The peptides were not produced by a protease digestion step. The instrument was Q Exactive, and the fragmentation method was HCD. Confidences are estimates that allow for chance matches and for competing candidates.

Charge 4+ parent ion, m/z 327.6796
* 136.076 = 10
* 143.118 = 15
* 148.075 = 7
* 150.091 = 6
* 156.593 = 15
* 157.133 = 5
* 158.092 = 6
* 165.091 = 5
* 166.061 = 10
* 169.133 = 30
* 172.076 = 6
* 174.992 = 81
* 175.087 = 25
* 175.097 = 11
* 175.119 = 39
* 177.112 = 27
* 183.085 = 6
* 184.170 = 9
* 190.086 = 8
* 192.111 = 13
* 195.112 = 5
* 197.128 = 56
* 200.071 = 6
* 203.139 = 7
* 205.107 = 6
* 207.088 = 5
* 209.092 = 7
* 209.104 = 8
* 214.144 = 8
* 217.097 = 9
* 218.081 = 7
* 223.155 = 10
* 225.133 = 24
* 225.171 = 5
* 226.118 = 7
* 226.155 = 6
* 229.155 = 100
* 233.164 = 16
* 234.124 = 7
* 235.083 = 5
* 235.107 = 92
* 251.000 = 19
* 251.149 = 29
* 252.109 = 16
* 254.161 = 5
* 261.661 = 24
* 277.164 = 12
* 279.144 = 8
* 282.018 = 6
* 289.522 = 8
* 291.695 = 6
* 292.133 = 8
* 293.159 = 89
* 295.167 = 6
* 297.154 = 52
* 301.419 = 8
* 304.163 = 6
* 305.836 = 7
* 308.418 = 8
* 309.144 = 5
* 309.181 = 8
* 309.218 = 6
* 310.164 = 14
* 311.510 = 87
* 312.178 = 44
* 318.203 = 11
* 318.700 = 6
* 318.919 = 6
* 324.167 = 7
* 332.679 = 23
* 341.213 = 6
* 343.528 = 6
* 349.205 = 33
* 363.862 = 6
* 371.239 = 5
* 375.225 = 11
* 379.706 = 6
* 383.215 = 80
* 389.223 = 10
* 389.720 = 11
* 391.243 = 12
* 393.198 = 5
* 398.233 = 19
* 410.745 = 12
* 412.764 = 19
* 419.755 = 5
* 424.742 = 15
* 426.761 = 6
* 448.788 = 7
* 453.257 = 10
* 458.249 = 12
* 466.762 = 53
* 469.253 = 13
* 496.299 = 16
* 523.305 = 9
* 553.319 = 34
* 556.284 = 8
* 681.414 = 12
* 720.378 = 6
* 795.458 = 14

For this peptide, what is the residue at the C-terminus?
Arginine [R].

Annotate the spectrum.
- y1 +R, 175.119
- y2 +H, 312.178
- y2²⁺, 156.593
- y3 +A, 383.215
- y3²⁺, 192.111
- y4 +I, 496.299
- y5 +G, 553.319
- y5²⁺, 277.164
- y6 +K, 681.414
- y6²⁺, 341.213
- y7 +N, 795.458
- y7²⁺, 398.233
- y8²⁺ +H, 466.762
- y8³⁺, 311.510
- y9²⁺ +L, 523.305
- y9³⁺, 349.205
- y1-NH3, 158.092
- y7-NH3²⁺, 389.720
- y8-NH3²⁺, 458.249
- a2, 235.107

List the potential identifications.
DFLHNKGIAHR
Certainty: high
Also possible: n/a

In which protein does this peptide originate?
MAP kinase-interacting serine/threonine-protein kinase 2 (MKNK2, Q9HBH9), residues 194 to 204.

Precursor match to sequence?
Expected m/z 327.6796; deviation -0.1 ppm.

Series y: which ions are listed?
y1, y2, y3, y4, y5, y6, y7, y8 and y9.

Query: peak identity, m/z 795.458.
m/z 795.458 is identified as y7, representing the last 7 residues (NKGIAHR), charge 1+.